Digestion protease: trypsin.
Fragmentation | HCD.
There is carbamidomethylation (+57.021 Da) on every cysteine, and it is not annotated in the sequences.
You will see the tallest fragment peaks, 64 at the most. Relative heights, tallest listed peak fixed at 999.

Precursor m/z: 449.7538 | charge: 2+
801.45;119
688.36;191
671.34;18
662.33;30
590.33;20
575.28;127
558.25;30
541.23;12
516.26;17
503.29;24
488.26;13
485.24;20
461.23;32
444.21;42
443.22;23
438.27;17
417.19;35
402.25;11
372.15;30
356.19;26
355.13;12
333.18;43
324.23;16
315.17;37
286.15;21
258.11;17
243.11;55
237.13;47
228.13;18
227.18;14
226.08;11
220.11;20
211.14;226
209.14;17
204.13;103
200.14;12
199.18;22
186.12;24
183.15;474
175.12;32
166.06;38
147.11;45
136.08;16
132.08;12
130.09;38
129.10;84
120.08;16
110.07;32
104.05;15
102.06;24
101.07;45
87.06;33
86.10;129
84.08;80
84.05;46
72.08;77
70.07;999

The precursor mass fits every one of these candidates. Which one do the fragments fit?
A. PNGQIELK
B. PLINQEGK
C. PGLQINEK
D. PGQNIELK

It's B: PLINQEGK. b and y ions matched in the spectrum: 2 for A, 10 for B, 2 for C and 2 for D.

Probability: 0.99
Annotated peaks:
imm P 70.07
imm E-H2O 84.05
imm K-NH3 84.08
imm L/I 86.10
imm N 87.06
imm Q 101.07
imm E 102.06
y1-H2O 129.10
y1-NH3 130.09
y1 147.11
a2 183.15
y2-H2O 186.12
LI-CO internal 199.18
IN-CO internal 200.14
y2 204.13
b2 211.14
LI internal 227.18
IN internal 228.13
NQ internal 243.11
QE internal 258.11
y3-H2O 315.17
b3 324.23
y3 333.18
INQ internal 356.19
NQE internal 372.15
b4 438.27
y4-H2O 443.22
y4-NH3 444.21
y4 461.23
INQE internal 485.24
y5-NH3 558.25
y5 575.28
y6-NH3 671.34
y6 688.36
y7 801.45